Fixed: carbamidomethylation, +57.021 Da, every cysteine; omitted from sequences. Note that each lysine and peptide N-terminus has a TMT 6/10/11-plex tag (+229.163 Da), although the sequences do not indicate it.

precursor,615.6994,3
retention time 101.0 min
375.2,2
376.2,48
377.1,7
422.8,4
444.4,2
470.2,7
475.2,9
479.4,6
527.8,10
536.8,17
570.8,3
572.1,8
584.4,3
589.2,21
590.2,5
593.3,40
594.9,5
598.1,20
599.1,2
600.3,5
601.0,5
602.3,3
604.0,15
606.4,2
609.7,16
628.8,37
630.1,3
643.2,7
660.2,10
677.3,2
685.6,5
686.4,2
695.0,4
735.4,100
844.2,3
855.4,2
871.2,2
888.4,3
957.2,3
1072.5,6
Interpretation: TALNNTLDLANVK
Chance of being right: 99%
Molecular formula: C75[13C]8H143N19[15N]2O25 | Error: -0.5 ppm | Matched intensity: 76% | Bond coverage: 7 of 12 | Source protein: WASH complex subunit 5 (Washc5, Q8C2E7) | Position in protein: 312-324 | Organism: Mus musculus
Annotated peaks: 735.4 = b(12)²⁺ | 376.2 = y(1) | 593.3 = b(9)²⁺ | 628.8 = b(10)²⁺ | 589.2 = y(3) | 536.8 = b(8)²⁺ | 609.7 = precursor-H2O³⁺ | 660.2 = y(4) | 527.8 = b(8)-H2O²⁺ | 475.2 = y(2) | 470.2 = b(7)-H2O²⁺ | 643.2 = y(4)-NH3 | 377.1 = y(1) isotope | 1072.5 = b(8) | 590.2 = y(3) isotope | 422.8 = b(6)²⁺ | 888.4 = y(6)

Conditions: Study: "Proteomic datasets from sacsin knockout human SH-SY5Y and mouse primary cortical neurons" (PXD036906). Sample origin: Mus musculus. Digestion: trypsin. Fragmentation was done with CID. Expect fragment mass errors of up to 0.5 m/z.